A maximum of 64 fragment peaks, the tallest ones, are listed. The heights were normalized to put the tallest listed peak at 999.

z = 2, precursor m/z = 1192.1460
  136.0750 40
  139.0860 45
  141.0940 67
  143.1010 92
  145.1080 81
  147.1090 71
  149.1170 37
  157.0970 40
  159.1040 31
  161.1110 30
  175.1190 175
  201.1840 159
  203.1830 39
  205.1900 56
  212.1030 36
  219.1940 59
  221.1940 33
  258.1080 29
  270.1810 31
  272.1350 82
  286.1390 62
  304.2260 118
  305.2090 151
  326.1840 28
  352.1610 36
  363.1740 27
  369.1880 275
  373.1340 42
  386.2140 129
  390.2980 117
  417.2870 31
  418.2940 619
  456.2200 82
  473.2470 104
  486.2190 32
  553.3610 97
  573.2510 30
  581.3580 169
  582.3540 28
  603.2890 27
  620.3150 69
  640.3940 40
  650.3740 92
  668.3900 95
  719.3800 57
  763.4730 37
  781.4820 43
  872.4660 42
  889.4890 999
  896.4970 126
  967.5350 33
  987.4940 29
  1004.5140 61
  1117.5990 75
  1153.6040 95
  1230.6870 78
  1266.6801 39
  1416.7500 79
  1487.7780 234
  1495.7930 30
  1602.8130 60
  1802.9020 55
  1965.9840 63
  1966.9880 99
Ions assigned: 175.1190 [y1], 386.2140 [y3], 473.2470 [y4], 620.3150 [y5], 719.3800 [y6], 889.4890 [y8], 1004.5140 [y9], 1117.5990 [y10], 1230.6870 [y11], 1416.7500 [y13], 1487.7780 [y14], 1602.8130 [y15], 1802.9020 [y17], 1965.9840 [y18], 418.2940 [b1], 581.3580 [b2], 668.3900 [b3], 781.4820 [b4], 896.4970 [b5], 967.5350 [b6], 1153.6040 [b8], 1266.6801 [b9], 272.1350 [y2-NH3], 369.1880 [y3-NH3], 456.2200 [y4-NH3], 603.2890 [y5-NH3], 872.4660 [y8-NH3], 987.4940 [y9-NH3], 650.3740 [b3-H2O], 763.4730 [b4-H2O], 390.2980 [a1], 553.3610 [a2], 640.3940 [a3], 212.1030 [PN internal], 258.1080 [AGE internal], 270.1810 [GLV internal], 286.1390 [IN[Deamidated]G internal], 373.1340 [DAGE internal], 136.0750 [immonium Y], 1966.9880 [y18 isotope]
Candidate peptides:
- [iTRAQ8plex]-LYSLDAGEIIN[Deamidated]GLVFSPNR	very high
PTMs: an iTRAQ 8-plex tag on the N-terminus and deamidation on N11 | Elemental formula: C101[13C]7H171N26[15N]O33 | Calculated monoisotopic mass: 2382.2738 Da | Precursor mass error: +1.5 ppm | Intensity explained: 78% | Bond coverage: 15 of 18 | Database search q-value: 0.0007 | From protein: Uncharacterized protein (PHATRDRAFT_28694, B7G365) | Organism: Phaeodactylum tricornutum | Residues whose order the peaks leave open: G7-E8, G12-L13, P17-N18

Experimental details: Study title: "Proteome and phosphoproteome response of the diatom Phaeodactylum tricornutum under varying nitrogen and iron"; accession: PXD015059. Taxon: Phaeodactylum tricornutum. Experimental condition: material: cells. Protease: trypsin. Instrument = LTQ Orbitrap Velos.